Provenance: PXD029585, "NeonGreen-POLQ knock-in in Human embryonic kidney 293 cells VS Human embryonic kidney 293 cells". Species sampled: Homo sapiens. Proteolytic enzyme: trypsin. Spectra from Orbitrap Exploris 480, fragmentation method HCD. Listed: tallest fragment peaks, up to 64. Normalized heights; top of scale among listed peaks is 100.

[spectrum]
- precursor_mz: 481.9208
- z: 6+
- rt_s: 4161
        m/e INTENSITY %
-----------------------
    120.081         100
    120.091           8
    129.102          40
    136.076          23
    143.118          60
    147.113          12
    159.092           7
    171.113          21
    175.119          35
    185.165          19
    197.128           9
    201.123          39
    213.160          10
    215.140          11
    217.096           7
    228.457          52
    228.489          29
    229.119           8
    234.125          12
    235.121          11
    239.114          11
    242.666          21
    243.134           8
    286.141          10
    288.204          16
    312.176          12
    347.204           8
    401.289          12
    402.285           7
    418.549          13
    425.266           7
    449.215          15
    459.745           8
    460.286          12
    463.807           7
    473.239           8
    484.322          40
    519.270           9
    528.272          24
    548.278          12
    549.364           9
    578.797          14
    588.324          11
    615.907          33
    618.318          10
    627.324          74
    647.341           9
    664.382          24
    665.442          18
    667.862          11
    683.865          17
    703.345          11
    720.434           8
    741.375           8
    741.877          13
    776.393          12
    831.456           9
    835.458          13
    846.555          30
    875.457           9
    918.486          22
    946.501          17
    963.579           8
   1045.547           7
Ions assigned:
  175.119 y1
  312.176 y2
  425.266 y3
  588.324 y4
  703.345 y5
  235.121 y5+++
  831.456 y6
  918.486 y7
  459.745 y7++
  528.272 y8++
  578.797 y9++
  627.324 y10++
  418.549 y10+++
  683.865 y11++
  741.375 y12++
  171.113 b2
  286.141 b3
  946.501 b9
  519.270 y8-H2O++
  618.318 y10-H2O++
  143.118 a2
  201.123 int(LD-CO)
  229.119 int(LD)
  239.114 int(TH)
  449.215 int(PHVD)
  473.239 int(FDIP)
  120.081 immonium F
  136.076 immonium Y
  741.877 y12++ M+1
Hits:
  GLDIPHVDVVVNFDIPTHSKDYIHR, probability 0.99
Modified residues: none; Calculated monoisotopic mass: 2885.4824 Da; Mass error: -0.4 ppm; Share of listed intensity explained: 53%; From protein: Probable ATP-dependent RNA helicase DDX47 (DDX47, Q9H0S4); Position in protein: 326-350; Protein's organism: Homo sapiens; Measured neutral mass: 2885.481 Da; Residues whose order the peaks leave open: G1-L2, I4-V9, V10-F13